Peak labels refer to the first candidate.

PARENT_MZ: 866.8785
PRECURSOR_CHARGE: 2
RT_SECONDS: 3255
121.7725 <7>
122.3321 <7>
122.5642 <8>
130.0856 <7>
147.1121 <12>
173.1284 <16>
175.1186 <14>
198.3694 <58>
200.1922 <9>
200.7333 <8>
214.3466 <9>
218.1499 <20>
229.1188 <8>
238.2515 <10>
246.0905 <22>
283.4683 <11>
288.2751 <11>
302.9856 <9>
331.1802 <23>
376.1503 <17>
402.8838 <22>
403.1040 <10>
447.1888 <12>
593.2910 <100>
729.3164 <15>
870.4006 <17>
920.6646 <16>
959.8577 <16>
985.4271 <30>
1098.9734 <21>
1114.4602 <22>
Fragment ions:
m/z 147.1121: y1
m/z 218.1499: y2
m/z 593.2910: y5
m/z 870.4006: y7
m/z 985.4271: y8
m/z 1114.4602: y9
m/z 246.0905: b3
m/z 130.0856: y1-NH3
m/z 376.1503: int(PYD)
m/z 447.1888: int(PYDA)
ID: MGGLM[Oxidation]LEDNYPYDAK, fairly high
Formula: C75H113N17O26S2; Monoisotopic mass: 1731.7484 Da; Mass error: -3.4 ppm; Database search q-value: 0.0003; Observed mass: 1731.742 Da; Order not fixed by the main ion series: M1-G3, L4-L6, N9-Y10, P11-D13

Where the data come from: Taxonomy: Schistosoma mansoni. Experimental condition: material: esophageal fragment of adult worm; time: adult, 45 days after mouse infection. Proteolysis: trypsin. The mass spectrometer was Q Exactive HF.